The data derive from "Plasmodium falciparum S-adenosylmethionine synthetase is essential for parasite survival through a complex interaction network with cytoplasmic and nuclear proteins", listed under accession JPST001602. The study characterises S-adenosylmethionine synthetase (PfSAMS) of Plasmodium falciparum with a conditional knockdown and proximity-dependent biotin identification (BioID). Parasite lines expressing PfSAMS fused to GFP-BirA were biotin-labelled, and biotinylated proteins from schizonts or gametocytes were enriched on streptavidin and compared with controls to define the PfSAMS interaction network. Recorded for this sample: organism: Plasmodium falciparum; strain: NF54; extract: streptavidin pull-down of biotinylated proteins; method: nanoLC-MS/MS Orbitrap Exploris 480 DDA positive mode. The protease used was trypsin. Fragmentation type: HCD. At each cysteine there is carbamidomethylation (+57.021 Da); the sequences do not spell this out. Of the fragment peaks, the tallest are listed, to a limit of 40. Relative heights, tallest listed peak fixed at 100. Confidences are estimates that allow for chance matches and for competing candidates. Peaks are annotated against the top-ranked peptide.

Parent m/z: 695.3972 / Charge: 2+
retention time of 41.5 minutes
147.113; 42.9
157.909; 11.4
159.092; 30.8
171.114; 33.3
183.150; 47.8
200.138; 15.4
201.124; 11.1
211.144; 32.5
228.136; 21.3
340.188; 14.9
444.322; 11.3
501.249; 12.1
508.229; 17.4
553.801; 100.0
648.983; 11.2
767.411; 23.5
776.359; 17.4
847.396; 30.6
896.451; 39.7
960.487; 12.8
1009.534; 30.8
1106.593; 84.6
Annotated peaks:
147.113 → y1 +K
444.322 → y4 +LAL
767.411 → y6 +CY
896.451 → y7 +E
1009.534 → y8 +L
1106.593 → y9 +P
553.801 → y9^2+
171.114 → b2 +IG
183.150 → internal-LP-CO
211.144 → internal-LP
340.188 → internal-PLE
Best candidate: IGLPLECYLALK (secure)
Modified residues: only the fixed ones; Chemical formula: C65H108N14O17S; Precursor mass error: +4.4 ppm; Matched intensity: 71%; Observed mass: 1388.780 Da; Order taken from the database: I1-G2, C7-Y8, L9-L11